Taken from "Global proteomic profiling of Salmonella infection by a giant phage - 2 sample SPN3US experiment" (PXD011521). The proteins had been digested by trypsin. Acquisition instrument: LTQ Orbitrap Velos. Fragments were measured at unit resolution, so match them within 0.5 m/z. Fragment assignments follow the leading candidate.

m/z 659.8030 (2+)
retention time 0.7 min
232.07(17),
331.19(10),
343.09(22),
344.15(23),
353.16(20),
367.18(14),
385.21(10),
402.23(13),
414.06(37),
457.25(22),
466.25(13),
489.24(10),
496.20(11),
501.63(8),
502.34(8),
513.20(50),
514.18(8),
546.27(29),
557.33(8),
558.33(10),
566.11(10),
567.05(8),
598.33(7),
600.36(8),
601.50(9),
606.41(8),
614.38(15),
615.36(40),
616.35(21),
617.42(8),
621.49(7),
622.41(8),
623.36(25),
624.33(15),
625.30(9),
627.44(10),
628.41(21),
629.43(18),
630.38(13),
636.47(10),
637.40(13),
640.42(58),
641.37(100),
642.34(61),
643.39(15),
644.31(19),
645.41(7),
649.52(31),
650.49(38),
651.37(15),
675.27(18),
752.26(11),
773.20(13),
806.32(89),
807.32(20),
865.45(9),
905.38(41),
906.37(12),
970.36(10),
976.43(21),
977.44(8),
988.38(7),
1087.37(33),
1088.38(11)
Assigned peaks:
y2	232.07
y3	331.19
y4	402.23
y5	489.24
y6	546.27
y7	675.27
y8	806.32
y9	905.38
y10	976.43
b3	343.09
b4	414.06
b5	513.20
b6	644.31
b7	773.20
b10	988.38
b11	1087.37
y4-NH3	385.21
b5-NH3	496.20
b10-H2O	970.36
p-H2O(2+)	650.49
b5 iso1	514.18
b6 iso1	645.41
y8 iso1	807.32
y9 iso1	906.37
y10 iso1	977.44
b11 iso1	1088.38
ID: [Acetyl]-DNAAVMEGSAVGR - favoured, 80%
Precursor neutral mass: 1317.591 Da